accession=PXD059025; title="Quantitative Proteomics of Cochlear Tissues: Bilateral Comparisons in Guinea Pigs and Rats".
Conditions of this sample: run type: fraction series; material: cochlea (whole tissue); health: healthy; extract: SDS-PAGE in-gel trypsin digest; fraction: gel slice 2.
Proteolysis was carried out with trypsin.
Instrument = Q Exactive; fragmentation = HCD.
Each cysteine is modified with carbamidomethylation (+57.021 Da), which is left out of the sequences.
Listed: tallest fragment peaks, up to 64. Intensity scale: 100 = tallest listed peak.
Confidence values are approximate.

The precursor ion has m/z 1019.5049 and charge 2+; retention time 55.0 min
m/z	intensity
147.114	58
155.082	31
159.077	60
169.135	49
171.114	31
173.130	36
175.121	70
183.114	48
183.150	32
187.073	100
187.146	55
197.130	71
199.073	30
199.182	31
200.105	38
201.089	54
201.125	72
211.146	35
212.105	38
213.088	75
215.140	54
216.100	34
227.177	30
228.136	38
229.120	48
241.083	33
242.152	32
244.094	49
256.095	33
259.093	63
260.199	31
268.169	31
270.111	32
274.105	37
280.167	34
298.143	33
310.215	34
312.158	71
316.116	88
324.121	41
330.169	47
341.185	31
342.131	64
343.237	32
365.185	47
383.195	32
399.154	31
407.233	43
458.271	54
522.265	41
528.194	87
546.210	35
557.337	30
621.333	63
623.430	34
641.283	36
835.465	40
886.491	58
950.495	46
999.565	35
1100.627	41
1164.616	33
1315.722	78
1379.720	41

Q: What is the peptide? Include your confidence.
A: DAEETISQTIDTIVDM[Oxidation]IK (99%)

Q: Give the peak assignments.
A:
y(1) 147.114
a(2) 159.077
b(2) 187.073
y(2) 260.199
internal-TID-H2O 312.158
b(3) 316.116
internal-TID 330.169
y(3)-CH4SO 343.237
y(3) 407.233
y(4) 522.265
b(5)-H2O 528.194
b(5) 546.210
y(5)-CH4SO 557.337
y(5) 621.333
b(6)-H2O 641.283
y(7) 835.465
y(8)-CH4SO 886.491
y(8) 950.495
y(10)-CH4SO 1100.627
y(12)-CH4SO 1315.722
y(12) 1379.720

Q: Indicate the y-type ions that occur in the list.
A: y1, y2, y3, y4, y5, y7, y8 and y12.